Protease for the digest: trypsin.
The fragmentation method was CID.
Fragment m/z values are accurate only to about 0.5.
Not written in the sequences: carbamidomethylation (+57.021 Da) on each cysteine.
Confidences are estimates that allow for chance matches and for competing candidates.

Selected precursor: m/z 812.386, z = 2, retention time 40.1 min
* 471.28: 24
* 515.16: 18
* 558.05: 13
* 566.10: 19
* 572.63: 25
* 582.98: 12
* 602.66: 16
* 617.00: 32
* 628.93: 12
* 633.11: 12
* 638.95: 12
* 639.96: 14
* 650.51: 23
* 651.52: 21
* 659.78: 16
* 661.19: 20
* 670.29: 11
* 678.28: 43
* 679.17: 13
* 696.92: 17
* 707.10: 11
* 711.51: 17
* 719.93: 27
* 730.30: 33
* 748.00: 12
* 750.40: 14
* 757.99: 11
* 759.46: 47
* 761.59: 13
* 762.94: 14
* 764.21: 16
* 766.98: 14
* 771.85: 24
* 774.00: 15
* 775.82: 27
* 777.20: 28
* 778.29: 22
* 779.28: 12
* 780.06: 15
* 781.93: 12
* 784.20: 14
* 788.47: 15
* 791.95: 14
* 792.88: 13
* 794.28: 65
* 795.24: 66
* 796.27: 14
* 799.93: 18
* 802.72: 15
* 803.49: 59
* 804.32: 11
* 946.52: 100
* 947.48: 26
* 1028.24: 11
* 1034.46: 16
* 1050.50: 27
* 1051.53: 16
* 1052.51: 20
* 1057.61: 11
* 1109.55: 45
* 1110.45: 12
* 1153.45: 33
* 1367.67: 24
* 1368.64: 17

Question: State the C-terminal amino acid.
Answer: It is lysine (K).

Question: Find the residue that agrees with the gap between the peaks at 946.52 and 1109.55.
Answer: Here the gap is 163.03, a match for tyrosine (Y) with its residue mass of 163.06.

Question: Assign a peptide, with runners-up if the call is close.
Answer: NAAEEYPYNTPINK
Confidence in the match: confident

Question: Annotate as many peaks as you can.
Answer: 946.52: y8+ | 803.49: precursor-H2O++ | 1109.55: y9+ | 678.28: b6+ | 1153.45: b10+ | 719.93: y12++ | 947.48: y8+ isotope | 1367.67: y11+ | 471.28: y4+ | 661.19: b6-NH3+ | 1052.51: b9+ | 515.16: b5+ | 1368.64: y11+ isotope | 1034.46: b9-H2O+ | 679.17: b6+ isotope | 1110.45: y9+ isotope

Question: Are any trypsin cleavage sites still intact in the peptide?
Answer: None were missed.